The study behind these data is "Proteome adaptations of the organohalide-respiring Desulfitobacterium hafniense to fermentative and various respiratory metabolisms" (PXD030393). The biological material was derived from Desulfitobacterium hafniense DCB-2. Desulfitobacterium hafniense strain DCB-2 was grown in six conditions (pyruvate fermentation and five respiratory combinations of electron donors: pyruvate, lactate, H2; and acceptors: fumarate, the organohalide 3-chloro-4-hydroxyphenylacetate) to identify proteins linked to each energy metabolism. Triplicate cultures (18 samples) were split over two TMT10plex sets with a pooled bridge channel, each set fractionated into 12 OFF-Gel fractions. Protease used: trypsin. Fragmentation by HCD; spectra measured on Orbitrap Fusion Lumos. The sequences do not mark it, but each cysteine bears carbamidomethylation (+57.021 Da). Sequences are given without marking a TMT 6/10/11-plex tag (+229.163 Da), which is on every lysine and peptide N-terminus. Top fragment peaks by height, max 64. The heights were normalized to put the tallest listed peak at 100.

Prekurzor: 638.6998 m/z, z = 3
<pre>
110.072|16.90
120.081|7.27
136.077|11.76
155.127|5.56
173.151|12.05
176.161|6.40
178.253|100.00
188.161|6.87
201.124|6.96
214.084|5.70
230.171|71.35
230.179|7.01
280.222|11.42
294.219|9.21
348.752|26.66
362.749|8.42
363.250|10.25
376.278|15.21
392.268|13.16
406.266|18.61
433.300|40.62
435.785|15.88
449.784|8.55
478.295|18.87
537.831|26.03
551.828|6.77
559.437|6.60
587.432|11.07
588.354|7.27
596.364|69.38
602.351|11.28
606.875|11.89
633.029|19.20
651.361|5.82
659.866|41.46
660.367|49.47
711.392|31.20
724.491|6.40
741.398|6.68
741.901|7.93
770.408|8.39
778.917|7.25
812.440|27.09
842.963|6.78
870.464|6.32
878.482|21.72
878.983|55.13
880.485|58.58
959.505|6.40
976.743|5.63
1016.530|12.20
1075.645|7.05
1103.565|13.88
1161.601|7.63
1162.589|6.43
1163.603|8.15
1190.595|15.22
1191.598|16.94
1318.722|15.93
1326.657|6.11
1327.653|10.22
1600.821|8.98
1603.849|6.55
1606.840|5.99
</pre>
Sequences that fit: {"KHSSGFTDYGK": "high"}
Theoretical neutral mass: 1913.0615 Da; Matched intensity: 55%; Bonds covered: 10 of 10; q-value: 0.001; Protein match: VWA containing CoxE family protein (Dhaf_2760, B8FWH3); Residues: 365-375; Order taken from the database: none
Fragment ions: 110.072 [imm. H]; 120.081 [imm. F]; 136.077 [imm. Y]; 230.171 [intact tag]; 294.219 [b_1++]; 362.749 [b_2++]; 376.278 [y_1]; 406.266 [b_3++]; 433.300 [y_2]; 449.784 [b_4++]; 478.295 [b_5++]; 551.828 [b_6++]; 559.437 [a_1]; 587.432 [b_1]; 596.364 [y_3]; 602.351 [b_7++]; 633.029 [parent-NH3+++]; 659.866 [b_8++]; 660.367 [b_8++ iso1]; 711.392 [y_4]; 724.491 [b_2]; 741.398 [b_9++]; 741.901 [b_9++ iso1]; 812.440 [y_5]; 959.505 [y_6]; 1016.530 [y_7]; 1103.565 [y_8]; 1190.595 [y_9]; 1191.598 [y_9 iso1]; 1318.722 [b_8]; 1327.653 [y_10]